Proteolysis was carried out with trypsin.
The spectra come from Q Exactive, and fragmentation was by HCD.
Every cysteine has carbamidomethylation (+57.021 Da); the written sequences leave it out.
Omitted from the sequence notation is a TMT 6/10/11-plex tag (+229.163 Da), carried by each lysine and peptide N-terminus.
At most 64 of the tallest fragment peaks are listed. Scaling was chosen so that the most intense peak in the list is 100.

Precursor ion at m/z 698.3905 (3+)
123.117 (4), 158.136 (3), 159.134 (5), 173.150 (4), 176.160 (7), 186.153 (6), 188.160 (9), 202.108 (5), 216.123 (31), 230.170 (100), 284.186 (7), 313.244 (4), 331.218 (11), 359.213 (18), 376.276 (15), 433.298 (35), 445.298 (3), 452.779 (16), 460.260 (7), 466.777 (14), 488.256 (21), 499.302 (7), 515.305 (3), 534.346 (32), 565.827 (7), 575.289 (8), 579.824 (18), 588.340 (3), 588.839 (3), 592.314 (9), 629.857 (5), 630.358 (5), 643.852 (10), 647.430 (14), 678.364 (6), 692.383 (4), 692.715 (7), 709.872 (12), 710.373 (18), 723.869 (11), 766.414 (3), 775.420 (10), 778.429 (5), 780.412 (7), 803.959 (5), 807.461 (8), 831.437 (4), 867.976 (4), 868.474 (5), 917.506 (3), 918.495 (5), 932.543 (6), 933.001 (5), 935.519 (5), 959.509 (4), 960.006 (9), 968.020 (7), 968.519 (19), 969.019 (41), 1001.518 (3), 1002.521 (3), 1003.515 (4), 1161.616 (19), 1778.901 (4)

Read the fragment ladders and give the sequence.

The 3+ precursor at m/z 698.3905 corresponds to a neutral mass of 2092.150 Da.

Series: y; read from: C-terminus; start: water plus a proton (19.018):
y1 376.276: +357.258 = K(+229.16)
y2 433.298: +57.022 = G
y3 534.346: +101.048 = T
y4 647.430: +113.084 = L/I
y5 807.461: +160.031 = C(+57.02)
y6 935.519: +128.058 = Q
y8 1161.616: +226.097 = a gap (could be E + P, in either order)
Intact peptide (MH+) less the final y ion: 931.54 = a gap, not read here

b series, read from the N-terminus, beginning at a proton (1.007):
b1 359.213: +358.206 = E with the terminal +229.16
b2 488.256: +129.043 = E
b3 575.289: +87.033 = S
b4 932.543: +357.254 = K(+229.16)

Partial sequence: EESK[gap 226.097]QCLTGK. L is written for L/I.

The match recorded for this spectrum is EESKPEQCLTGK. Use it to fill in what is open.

The gap of 226.097 is PE, calculated 226.095.
The peptide's calculated mass is 2092.144 Da.

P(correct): 99%
Explained peaks: {"376.276": "y1", "433.298": "y2", "534.346": "y3", "647.430": "y4", "807.461": "y5", "935.519": "y6", "1161.616": "y8", "867.976": "y11(2+)", "359.213": "b1", "488.256": "b2", "575.289": "b3", "932.543": "b4", "466.777": "b4(2+)", "515.305": "b5(2+)", "579.824": "b6(2+)", "643.852": "b7(2+)", "723.869": "b8(2+)", "780.412": "b9(2+)", "917.506": "y6-18", "918.495": "y6-17", "331.218": "a1", "460.260": "a2", "692.383": "parent-18(3+)", "692.715": "parent-17(3+)", "445.298": "SK internal", "230.170": "tag ion", "868.474": "y11(2+) 13C"}